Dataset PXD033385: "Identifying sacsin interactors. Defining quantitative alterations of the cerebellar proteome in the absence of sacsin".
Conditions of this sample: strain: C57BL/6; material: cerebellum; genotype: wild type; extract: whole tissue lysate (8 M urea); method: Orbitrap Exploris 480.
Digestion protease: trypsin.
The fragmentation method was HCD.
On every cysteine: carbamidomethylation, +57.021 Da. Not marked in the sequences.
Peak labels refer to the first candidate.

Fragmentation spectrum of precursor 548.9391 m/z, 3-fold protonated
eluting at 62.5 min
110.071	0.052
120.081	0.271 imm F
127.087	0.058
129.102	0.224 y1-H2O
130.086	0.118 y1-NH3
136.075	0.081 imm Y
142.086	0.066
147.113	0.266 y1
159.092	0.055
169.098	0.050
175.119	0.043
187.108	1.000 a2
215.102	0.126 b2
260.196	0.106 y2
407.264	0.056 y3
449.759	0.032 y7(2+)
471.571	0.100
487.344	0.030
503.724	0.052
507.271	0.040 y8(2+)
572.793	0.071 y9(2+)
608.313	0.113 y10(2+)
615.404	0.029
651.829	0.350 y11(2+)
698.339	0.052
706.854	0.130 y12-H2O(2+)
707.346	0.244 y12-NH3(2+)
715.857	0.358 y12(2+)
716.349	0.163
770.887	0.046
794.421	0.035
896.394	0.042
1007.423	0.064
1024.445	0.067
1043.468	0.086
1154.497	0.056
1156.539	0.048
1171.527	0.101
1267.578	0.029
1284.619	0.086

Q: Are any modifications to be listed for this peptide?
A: No.

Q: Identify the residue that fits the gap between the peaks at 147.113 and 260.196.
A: For a gap of 113.083, the match is leucine or isoleucine (L/I), with residue mass 113.084.

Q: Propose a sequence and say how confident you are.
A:
1. DVQSAMDRYTAFLK, probability 0.99

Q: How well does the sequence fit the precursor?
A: Calculated m/z: 548.9399; error: -1.4 ppm.

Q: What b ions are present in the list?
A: b2.

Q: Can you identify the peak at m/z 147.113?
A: The signal at m/z 147.113 corresponds to y1, namely the last residue (K), charge 1+.